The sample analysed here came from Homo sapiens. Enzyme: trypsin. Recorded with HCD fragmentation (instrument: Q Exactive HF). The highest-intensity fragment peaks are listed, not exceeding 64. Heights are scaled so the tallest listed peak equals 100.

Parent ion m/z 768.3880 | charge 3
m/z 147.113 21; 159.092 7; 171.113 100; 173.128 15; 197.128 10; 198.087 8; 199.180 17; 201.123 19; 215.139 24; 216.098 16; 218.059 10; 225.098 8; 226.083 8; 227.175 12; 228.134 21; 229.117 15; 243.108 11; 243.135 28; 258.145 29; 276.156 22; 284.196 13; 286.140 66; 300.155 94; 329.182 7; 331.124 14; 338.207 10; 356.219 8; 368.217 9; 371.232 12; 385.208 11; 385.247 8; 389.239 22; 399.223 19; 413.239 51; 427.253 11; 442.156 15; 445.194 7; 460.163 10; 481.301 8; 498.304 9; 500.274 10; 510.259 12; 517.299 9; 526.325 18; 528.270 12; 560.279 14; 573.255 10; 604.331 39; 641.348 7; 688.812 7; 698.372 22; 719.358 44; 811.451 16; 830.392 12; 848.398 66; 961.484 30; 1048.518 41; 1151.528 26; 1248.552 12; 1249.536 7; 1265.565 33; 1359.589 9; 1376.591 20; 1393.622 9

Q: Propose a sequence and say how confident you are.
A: AVELLGDIVQNCSLEDSQIEK
Estimated probability: 99%

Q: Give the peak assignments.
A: y1 at 147.11 | y2 at 276.16 | y3 at 389.24 | y4 at 517.30 | y5 at 604.33 | y6 at 719.36 | y7 at 848.40 | y8 at 961.48 | y9 at 1048.52 | y10 at 1151.53 | y11 at 1265.57 | y12 at 1393.62 | b2 at 171.11 | b3 at 300.16 | b4 at 413.24 | b5 at 526.33 | b7 at 698.37 | b8 at 811.45 | y2-H2O at 258.15 | y3-H2O at 371.23 | y4-NH3 at 500.27 | y7-H2O at 830.39 | y11-NH3 at 1248.55 | y12-NH3 at 1376.59 | a4 at 385.25 | int. SL-CO at 173.13 | int. SQ-H2O at 198.09 | int. LL-CO at 199.18 | int. SL at 201.12 | int. EL-CO at 215.14 | int. SQ at 216.10 | int. NC at 218.06 | int. LL at 227.18 | int. VQ at 228.13 | int. VE at 229.12 | int. QN at 243.11 | int. EL at 243.14 | int. LLG at 284.20 | int. LGD at 286.14 | int. SQI at 329.18 | int. DSQ at 331.12 | int. ELL-H2O at 338.21 | int. ELL at 356.22 | int. GDIV at 385.21 | int. LLGD at 399.22 | int. SLED at 445.19

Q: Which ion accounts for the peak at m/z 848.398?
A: At m/z 848.398 the ion is y7, which denotes the last 7 residues (EDSQIEK), charge 1+.

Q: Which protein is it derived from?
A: Cytochrome b-c1 complex subunit 1, mitochondrial (UQCRC1, P31930), residues 143 to 163.

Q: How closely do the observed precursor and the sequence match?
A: Error +2.6 ppm vs. calculated m/z 768.3860.

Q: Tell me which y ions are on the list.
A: y1, y2, y3, y4, y5, y6, y7, y8, y9, y10, y11 and y12.